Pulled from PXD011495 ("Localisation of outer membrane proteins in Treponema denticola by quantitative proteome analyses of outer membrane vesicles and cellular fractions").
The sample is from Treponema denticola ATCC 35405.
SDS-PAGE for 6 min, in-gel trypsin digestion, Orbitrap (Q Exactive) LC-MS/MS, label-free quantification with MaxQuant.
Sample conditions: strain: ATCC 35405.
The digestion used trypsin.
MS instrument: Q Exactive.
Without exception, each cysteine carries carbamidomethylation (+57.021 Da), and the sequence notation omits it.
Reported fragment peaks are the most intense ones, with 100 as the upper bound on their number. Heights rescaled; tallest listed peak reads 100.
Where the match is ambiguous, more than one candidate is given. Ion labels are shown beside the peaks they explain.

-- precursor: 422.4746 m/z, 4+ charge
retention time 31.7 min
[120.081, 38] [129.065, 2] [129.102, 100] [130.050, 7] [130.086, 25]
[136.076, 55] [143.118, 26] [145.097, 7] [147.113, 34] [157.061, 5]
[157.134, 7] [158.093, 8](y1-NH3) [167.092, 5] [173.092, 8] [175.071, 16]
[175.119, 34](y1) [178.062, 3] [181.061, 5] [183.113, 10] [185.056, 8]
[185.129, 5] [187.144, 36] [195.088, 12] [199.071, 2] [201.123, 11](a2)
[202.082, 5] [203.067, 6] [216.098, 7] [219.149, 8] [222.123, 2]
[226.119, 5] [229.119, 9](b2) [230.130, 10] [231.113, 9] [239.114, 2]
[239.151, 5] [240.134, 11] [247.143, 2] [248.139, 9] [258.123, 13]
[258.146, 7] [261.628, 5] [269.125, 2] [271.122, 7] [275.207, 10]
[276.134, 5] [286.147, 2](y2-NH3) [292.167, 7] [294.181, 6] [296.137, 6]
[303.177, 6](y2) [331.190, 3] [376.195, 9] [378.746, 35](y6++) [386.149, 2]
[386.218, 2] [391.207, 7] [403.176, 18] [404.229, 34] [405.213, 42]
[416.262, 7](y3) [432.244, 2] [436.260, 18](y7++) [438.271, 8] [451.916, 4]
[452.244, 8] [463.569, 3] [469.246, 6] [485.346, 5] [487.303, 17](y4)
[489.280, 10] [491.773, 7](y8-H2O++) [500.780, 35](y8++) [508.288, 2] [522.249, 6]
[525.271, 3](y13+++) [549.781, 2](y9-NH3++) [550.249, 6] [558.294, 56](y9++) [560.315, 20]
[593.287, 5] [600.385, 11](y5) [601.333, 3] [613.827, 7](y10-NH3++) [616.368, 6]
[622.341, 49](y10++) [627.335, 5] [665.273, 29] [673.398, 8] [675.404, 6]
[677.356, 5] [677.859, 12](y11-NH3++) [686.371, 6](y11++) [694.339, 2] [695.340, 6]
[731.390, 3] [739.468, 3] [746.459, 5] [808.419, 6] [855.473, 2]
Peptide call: LDSQKDEDRIALQR
Estimated confidence: secure
PTMs: none; Calculated mass: 1685.8697 Da; Precursor mass error: -0.2 ppm; Intensity explained: 28%; Cleavages seen: 13 of 13; From protein: OmpA family protein (TDE_1663, Q73M47); Protein's organism: Treponema denticola; Order taken from the database: none